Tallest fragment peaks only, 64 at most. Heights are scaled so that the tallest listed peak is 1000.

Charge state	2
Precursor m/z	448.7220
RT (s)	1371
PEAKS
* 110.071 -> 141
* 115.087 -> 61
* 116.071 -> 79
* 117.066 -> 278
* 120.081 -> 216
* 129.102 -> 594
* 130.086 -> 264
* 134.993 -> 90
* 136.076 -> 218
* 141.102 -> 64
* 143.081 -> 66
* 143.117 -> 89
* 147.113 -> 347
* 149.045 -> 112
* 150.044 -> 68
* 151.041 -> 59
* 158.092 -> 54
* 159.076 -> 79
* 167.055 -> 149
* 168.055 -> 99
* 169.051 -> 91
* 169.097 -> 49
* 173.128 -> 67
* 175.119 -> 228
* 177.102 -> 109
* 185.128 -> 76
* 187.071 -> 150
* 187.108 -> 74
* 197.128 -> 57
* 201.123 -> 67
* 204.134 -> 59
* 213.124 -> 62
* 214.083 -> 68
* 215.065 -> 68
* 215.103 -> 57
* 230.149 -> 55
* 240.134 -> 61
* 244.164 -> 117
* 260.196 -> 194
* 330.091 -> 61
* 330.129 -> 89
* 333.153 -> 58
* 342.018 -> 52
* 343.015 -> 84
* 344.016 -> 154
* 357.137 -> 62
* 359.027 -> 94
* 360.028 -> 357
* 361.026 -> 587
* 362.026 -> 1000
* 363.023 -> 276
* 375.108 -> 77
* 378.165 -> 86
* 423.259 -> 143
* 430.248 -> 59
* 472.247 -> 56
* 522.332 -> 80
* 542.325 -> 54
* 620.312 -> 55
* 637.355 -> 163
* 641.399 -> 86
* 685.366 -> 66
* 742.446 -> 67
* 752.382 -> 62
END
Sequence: [Carbamidomethyl]-SDDVYLK [fairly confident]
PTMs: carbamidomethylation on the N-terminus; Molecular formula: C39H61N9O15; Precursor mass error: +0.8 ppm; Matched intensity: 29%; Bonds covered: 6 of 6; Observed mass: 895.429 Da; Residues whose order the peaks leave open: none
Assigned peaks: 117.066: a1 | 129.102: y1-H2O | 130.086: y1-NH3 | 136.076: imm. Y | 147.113: y1 | 260.196: y2 | 330.129: int(DDV) | 378.165: int(DVY) | 423.259: y3 | 522.332: y4 | 637.355: y5 | 752.382: y6

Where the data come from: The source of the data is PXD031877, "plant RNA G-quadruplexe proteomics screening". The sample was prepared from Arabidopsis thaliana. The protease here was trypsin. Which instrument? Q Exactive HF-X.